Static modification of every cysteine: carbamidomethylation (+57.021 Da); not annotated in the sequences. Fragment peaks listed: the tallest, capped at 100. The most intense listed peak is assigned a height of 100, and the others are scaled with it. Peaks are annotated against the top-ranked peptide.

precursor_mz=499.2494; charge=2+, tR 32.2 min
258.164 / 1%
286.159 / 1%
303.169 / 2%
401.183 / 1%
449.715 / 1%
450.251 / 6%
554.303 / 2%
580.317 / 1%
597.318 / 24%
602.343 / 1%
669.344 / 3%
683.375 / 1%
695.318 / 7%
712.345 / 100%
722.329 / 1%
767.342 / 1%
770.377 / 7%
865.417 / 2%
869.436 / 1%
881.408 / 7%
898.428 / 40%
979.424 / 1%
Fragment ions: 258.164: a2, 286.159: b2, 401.183: b3, 449.715: y6²⁺, 450.251: y3, 597.318: y4, 695.318: b5, 712.345: y5, 881.408: y6-NH3, 898.428: y6
Top candidate: VWDFFQR
Match confidence: 99%
Lower-ranked matches: nothing close
PTMs: none
Molecular formula: C49H64N12O11
Precursor mass error: +2.5 ppm
Intensity explained: 89%
Neutral mass: 996.484 Da

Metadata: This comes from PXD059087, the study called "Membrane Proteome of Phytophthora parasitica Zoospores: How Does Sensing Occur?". Organism(s): Phytophthora nicotianae. Recorded for this sample: material: zoospore flagella membrane fraction; time: zoospore stage; medium: V8 liquid medium, then 2% water agar for 7 days, zoospores released in water; extract: membrane-enriched (Mem-PER), SDS-PAGE gel band in-gel tryptic digest. Protease: trypsin. The instrument was timsTOF Pro.